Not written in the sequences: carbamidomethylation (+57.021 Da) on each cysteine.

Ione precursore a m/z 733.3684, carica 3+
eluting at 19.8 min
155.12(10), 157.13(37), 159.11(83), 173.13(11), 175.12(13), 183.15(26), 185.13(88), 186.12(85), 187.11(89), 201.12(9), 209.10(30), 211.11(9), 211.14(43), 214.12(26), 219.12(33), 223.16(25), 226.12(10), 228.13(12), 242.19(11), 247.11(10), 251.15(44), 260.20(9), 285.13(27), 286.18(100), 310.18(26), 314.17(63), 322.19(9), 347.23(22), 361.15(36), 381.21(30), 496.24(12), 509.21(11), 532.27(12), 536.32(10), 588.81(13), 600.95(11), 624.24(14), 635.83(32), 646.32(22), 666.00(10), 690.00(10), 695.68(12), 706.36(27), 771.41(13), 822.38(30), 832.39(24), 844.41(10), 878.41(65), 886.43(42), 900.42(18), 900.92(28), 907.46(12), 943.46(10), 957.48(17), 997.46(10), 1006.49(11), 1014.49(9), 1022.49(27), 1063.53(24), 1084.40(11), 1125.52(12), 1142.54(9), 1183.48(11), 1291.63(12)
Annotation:
y2: 310.18
y3: 381.21
y4: 496.24
y6: 771.41
y7: 886.43
y8: 1014.49
y9: 1142.54
y14^2+: 822.38
b2: 185.13
b3: 314.17
b9: 957.48
y8-NH3: 997.46
y9-NH3: 1125.52
a2: 157.13
a3: 286.18
Interpretation: IAELKDEGTVQQDKFDAYK, 99%
Modified residues: none
Chemical formula: C97H152N24O34
Precursor error: -3.1 ppm
From protein: Cysteine--tRNA ligase (cysS, C7GEZ4)
Location: 341-359
Species: Roseburia intestinalis
Stretches of unproven order: I1-A2, L4-K5, D6-T9, K14-F15, Y18-K19

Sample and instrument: Origin (species): Roseburia intestinalis L1-82. Sample conditions: strain: L1-82; genome: PRJNA30005; medium: YCFA with 0.5% glucose; time: mid-exponential phase. Proteolysis: trypsin. Instrument: Q Exactive, HCD.